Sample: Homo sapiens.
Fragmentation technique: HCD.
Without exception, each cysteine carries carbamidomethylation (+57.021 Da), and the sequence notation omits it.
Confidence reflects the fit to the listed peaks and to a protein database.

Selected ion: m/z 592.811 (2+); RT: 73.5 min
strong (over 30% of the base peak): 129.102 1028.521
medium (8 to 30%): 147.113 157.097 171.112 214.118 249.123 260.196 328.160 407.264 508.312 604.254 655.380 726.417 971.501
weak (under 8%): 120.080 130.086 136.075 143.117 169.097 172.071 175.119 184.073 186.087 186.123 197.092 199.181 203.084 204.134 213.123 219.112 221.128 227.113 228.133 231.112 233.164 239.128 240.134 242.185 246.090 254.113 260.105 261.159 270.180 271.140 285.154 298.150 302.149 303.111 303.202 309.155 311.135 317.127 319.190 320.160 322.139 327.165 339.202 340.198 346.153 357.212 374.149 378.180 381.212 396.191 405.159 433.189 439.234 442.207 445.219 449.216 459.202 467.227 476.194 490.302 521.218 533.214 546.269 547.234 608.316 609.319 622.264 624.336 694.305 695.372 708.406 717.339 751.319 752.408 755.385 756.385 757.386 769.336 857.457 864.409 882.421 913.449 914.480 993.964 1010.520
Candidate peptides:
- (carb)-IGGGMAFTFLK: 99%
Modified residues: carbamylation on the N-terminus
Molecular formula: C55H85N13O14S
Intensity explained: 67%
Backbone bonds with an ion: 10 of 10
Source protein: Phosphoglycerate kinase 1 (PGK1, P00558)
Protein positions: 236-246
Protein's organism: Homo sapiens
Observed mass: 1183.607 Da
Annotated peaks:
y1 147.11
y2 260.20
y3 407.26
y4 508.31
y5 655.38
y6 726.42
y7 857.46
y8 914.48
y9 971.50
y10 1028.52
b1 157.10
b2 214.12
b3 271.14
b4 328.16
b5 459.20
y1-NH3 130.09
y2-H2O 242.19
y4-H2O 490.30
y5-H2O^2+ 319.19
y6-H2O 708.41
y10-H2O 1010.52
a1 129.10
a2 186.12
GGG internal 172.07
MA internal 203.08
AF internal 219.11
FT-CO internal 221.13
FT-H2O internal 231.11
FL-CO internal 233.16
GGM internal 246.09
FT internal 249.12
GMA internal 260.11
FL internal 261.16
AFT-H2O internal 302.15
GGGM internal 303.11
GGMA internal 317.13
AFT internal 320.16
FTF-H2O internal 378.18
FTF internal 396.19
AFTF internal 467.23
F immonium 120.08